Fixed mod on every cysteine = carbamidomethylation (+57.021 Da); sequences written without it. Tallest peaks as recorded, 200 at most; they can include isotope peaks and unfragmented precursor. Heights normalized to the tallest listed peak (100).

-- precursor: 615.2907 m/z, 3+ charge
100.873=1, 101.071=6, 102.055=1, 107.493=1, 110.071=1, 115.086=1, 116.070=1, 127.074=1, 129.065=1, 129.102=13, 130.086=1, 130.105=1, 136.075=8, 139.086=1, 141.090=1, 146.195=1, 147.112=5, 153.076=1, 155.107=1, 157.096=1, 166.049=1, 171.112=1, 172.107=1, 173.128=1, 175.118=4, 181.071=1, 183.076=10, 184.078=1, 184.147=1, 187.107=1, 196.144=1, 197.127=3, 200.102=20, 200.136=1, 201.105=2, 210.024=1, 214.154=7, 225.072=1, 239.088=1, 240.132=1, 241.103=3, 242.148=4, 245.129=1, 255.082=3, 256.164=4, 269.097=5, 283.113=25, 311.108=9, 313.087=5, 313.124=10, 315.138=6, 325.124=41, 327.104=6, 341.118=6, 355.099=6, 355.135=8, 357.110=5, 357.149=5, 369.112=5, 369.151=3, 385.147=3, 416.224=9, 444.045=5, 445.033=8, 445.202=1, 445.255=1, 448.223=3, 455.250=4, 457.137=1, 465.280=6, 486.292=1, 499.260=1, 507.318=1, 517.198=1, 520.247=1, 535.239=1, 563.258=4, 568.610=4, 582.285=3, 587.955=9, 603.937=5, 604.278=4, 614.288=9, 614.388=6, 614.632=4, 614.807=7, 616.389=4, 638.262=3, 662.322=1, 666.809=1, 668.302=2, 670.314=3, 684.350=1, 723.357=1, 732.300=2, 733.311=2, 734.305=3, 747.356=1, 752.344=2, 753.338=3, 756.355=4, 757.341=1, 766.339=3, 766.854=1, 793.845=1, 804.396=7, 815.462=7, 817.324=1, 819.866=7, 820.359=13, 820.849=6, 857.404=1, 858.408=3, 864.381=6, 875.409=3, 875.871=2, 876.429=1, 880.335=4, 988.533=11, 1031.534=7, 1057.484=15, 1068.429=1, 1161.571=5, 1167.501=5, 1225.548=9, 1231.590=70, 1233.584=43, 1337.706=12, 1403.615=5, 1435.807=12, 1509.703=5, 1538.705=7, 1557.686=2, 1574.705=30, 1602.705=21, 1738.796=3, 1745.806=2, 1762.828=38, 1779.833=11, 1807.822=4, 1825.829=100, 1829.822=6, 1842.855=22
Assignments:
175.118,y1 +R
723.357,y5
638.262,y9++
1403.615,y10 +K
766.339,y11++ +Q
1602.705,y12 +A
242.148,b2 +QL
1509.703,b12
757.341,y11-H2O++
1538.705,y12-CH4SO
1231.590,b10-H2O
101.071,a1
214.154,a2
136.075,imm. Y
Proposed sequence: QLAQKYNCDKM[Oxidation]ICR - 95%
Theoretical neutral mass: 1842.8539 Da
Explained intensity: 16%
Bond coverage: 7 of 13
Measured neutral mass: 1842.850 Da
Residues whose order the peaks leave open: Q1-L2, Y6-D9, K10-I12

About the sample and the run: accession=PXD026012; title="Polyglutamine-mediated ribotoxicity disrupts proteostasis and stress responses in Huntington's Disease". The study's record names Homo sapiens and Mus musculus. Sample details: method: HCD, Orbitrap MS/MS peak list (MaxQuant). Cleaved with trypsin. Fragments with a clear isotope pattern were recalculated as singly charged ions.